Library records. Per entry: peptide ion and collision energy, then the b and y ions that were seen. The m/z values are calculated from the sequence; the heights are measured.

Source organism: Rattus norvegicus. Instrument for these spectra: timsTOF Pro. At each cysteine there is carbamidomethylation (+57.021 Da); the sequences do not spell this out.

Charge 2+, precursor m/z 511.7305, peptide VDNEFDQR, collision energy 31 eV
	303.178/0.21 (y2)
	329.146/0.13 (b3)
	418.204/0.45 (y3)
	458.188/0.30 (b4)
	565.273/0.86 (y4)
	694.315/0.29 (y5)
	720.284/0.22 (b6)
	808.358/0.84 (y6)
	923.385/1.00 (y7)

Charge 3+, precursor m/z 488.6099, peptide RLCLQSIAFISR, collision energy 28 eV
	430.223/0.25 (b3)
	522.303/1.00 (y4)
	543.307/0.43 (b4)
	545.297/0.35 (b9++)
	593.341/0.15 (y5)
	671.366/0.42 (b5)
	758.398/0.70 (b6)
	793.457/0.58 (y7)

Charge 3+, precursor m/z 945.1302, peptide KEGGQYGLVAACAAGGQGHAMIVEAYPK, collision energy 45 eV
	244.166/0.64 (y2)
	478.266/0.30 (y4)
	537.783/0.50 (b11++)
	579.802/0.67 (y10++)
	607.309/0.71 (y5)
	608.313/1.00 (y11++)
	706.377/0.53 (y6)
	717.346/0.61 (b15++)
	729.364/0.82 (y14++)
	906.926/0.65 (b19++)
	915.935/0.35 (y18++)
	932.484/0.32 (b9)
	942.445/0.39 (b20++)
	1000.988/0.83 (y20++)
	1007.965/0.60 (b21++)
	1064.507/0.70 (b22++)
	1167.572/0.32 (y23++)
	1178.562/0.43 (b24++)
	1214.081/0.69 (b25++)
	1295.613/0.73 (b26++)
	1305.626/0.09 (b13)

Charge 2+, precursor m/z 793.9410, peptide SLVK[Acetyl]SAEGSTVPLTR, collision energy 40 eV
	470.297/0.71 (b4)
	486.303/1.00 (y4)
	585.372/0.45 (y5)
	628.366/0.52 (b6)
	686.420/0.50 (y6)
	757.409/0.50 (b7)
	773.452/0.61 (y7)
	814.430/0.51 (b8)
	830.473/0.52 (y8)
	901.463/0.48 (b9)
	959.516/0.65 (y9)
	1030.553/0.14 (y10)
	1117.585/0.82 (y11)
	1287.690/0.53 (y12)

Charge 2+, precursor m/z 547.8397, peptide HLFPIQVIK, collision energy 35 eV
	398.219/0.57 (b3)
	487.324/0.53 (y4)
	495.271/0.08 (b4)
	608.355/0.53 (b5)
	697.461/1.00 (y6)
	736.414/0.46 (b6)
	835.482/0.18 (b7)
	844.529/0.54 (y7)
	957.613/0.11 (y8)

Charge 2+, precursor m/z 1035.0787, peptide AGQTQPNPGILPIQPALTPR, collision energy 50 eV
	358.172/1.00 (b4)
	373.219/0.20 (y3)
	486.231/0.75 (b5)
	486.303/0.70 (y4)
	583.283/0.57 (b6)
	654.393/0.73 (y6)
	697.326/0.56 (b7)
	782.452/0.49 (y7)
	851.401/0.59 (b9)
	964.485/0.63 (b10)
	992.589/0.87 (y9)
	1077.569/0.77 (b11)
	1105.673/0.37 (y10)
	1174.621/0.20 (b12)
	1218.757/0.47 (y11)
	1275.778/0.11 (y12)
	1372.831/0.24 (y13)
	1415.764/0.39 (b14)
	1583.927/0.30 (y15)

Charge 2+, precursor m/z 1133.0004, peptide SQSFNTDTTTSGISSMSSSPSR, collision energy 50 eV
	359.204/0.72 (y3)
	446.236/0.84 (y4)
	564.241/0.55 (b5)
	620.300/0.99 (y6)
	780.316/0.71 (b7)
	838.372/0.79 (y8)
	881.364/0.72 (b8)
	925.404/1.00 (y9)
	982.411/0.45 (b9)
	1095.510/0.51 (y11)
	1182.542/0.53 (y12)

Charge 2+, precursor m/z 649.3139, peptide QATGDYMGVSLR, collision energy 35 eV
	288.203/0.35 (y2)
	301.151/0.33 (b3)
	375.235/0.77 (y3)
	474.303/0.45 (y4)
	531.325/1.00 (y5)
	662.365/0.73 (y6)
	825.429/0.35 (y7)
	940.456/0.65 (y8)
	997.477/0.42 (y9)
	1098.525/0.36 (y10)
	1169.562/0.15 (y11)